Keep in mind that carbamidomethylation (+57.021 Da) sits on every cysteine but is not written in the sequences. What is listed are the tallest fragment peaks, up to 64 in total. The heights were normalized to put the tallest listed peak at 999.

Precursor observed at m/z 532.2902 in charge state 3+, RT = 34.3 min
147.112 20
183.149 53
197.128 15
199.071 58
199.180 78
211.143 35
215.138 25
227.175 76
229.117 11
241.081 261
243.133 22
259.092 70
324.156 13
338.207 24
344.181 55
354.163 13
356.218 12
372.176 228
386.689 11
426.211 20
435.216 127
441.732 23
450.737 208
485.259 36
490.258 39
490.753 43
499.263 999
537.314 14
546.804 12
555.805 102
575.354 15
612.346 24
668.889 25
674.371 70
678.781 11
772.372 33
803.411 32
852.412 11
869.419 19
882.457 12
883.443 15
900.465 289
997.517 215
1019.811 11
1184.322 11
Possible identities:
* [+42.0106]-SELLLPPEHRYAK - very strong, 99%
Modified residues: acetylation on the N-terminus
Theoretical neutral mass: 1593.8515 Da
Share of listed intensity explained: 90%
Bond coverage: 9 of 12
Residues whose order the peaks leave open: S1-E2, R10-A12
Matched peaks:
y1 147.11
int LP-CO 183.15
int LL-CO 199.18
int LP 211.14
int EL-CO 215.14
int LL 227.18
b2-H2O 241.08
int EL 243.13
b2 259.09
int PPE 324.16
int ELL-H2O 338.21
a3 344.18
b3-H2O 354.16
int ELL 356.22
b3 372.18
y7-H2O²⁺ 441.73
y7²⁺ 450.74
b4 485.26
y8-H2O²⁺ 490.26
y8-NH3²⁺ 490.75
y8²⁺ 499.26
y4 537.31
y9-H2O²⁺ 546.80
y9²⁺ 555.81
y10²⁺ 612.35
y11²⁺ 668.89
y5 674.37
y6 803.41
y7-H2O 882.46
y7-NH3 883.44
y7 900.47
y8 997.52

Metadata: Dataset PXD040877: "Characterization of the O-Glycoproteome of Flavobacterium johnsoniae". Origin (species): Flavobacterium johnsoniae UW101. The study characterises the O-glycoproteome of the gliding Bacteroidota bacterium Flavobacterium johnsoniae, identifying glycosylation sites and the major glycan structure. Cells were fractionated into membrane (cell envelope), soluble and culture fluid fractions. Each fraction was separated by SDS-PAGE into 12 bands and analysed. Conditions of this sample: strain: UW101; extract: SDS-PAGE gel bands, trypsin digest. Digestion was done with trypsin. The mass spectrometer used for acquisition was Orbitrap Fusion Lumos.